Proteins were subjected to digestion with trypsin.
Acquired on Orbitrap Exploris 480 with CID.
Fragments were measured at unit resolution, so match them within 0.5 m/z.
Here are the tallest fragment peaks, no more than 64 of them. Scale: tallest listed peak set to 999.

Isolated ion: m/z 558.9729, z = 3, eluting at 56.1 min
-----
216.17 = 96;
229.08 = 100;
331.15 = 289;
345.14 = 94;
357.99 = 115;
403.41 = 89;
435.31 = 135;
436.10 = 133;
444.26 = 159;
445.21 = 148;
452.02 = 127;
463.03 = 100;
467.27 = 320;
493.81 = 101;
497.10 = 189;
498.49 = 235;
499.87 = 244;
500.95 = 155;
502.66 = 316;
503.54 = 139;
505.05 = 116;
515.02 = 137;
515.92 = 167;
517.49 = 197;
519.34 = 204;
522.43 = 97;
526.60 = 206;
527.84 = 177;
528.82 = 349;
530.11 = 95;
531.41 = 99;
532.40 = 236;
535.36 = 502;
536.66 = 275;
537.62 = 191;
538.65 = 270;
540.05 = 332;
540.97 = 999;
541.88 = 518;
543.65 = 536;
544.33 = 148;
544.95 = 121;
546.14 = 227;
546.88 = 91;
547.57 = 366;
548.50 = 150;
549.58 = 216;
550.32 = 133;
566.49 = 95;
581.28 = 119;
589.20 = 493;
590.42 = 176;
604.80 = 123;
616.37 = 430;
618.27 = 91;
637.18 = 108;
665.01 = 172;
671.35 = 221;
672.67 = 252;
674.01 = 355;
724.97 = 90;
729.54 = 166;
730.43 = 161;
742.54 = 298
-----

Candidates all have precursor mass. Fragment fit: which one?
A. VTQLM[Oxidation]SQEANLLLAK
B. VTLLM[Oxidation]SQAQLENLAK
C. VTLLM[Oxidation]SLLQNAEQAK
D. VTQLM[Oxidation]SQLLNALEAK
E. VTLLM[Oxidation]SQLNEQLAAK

Option A.

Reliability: 0.99
Matched peaks:
331.15 y3+
444.26 y4+
467.27 b8++
502.66 b9++
543.65 y10++
589.20 b5+
616.37 b11++
671.35 y6+
674.01 y12++
742.54 y7+